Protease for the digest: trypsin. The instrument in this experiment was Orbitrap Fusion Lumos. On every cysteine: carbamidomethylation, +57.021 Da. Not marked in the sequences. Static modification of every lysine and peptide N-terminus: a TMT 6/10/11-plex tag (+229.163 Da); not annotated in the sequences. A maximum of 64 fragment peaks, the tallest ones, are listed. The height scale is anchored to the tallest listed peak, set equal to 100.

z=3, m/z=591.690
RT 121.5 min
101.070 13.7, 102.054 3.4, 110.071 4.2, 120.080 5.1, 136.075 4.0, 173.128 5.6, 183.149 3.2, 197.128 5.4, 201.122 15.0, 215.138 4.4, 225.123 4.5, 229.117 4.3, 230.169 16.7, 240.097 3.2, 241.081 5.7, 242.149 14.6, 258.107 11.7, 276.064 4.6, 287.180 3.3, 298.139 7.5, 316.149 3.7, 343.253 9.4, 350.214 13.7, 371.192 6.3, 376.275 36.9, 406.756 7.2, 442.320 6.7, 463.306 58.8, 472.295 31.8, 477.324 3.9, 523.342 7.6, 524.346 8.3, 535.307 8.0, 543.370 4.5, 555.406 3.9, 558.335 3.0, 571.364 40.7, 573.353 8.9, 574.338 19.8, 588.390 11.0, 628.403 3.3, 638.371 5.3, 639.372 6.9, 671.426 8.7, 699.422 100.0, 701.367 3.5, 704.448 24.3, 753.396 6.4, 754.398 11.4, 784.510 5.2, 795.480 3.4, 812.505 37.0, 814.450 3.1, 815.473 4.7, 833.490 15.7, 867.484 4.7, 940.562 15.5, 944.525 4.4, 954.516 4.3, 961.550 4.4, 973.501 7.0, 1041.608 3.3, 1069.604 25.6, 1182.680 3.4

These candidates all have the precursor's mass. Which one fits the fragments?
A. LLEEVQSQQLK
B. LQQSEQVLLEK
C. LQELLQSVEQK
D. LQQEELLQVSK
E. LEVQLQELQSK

The peptide is LEVQLQELQSK (E). The number of matched b and y ions is 2 for A, 2 for B, 3 for C, 3 for D and 13 for E.

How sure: high
Fragment annotation: 101.07 (Imm-Q), 102.05 (Imm-E), 201.12 (internal EV-CO), 229.12 (internal EV), 230.17 (cleaved tag), 240.10 (internal QE-H2O), 242.15 (internal QL), 258.11 (internal QE), 287.18 (y3-H2O^2), 343.25 (b1), 371.19 (internal LQE), 376.28 (y1), 463.31 (y2), 472.30 (b2), 543.37 (a3), 571.36 (b3), 573.35 (y3-H2O), 574.34 (y3-NH3), 671.43 (a4), 699.42 (b4), 704.45 (y4), 784.51 (a5), 795.48 (b5-NH3), 812.51 (b5), 815.47 (y5-H2O), 833.49 (y5), 940.56 (b6), 944.53 (y6-NH3), 961.55 (y6), 1041.61 (a7), 1069.60 (b7), 1182.68 (b8)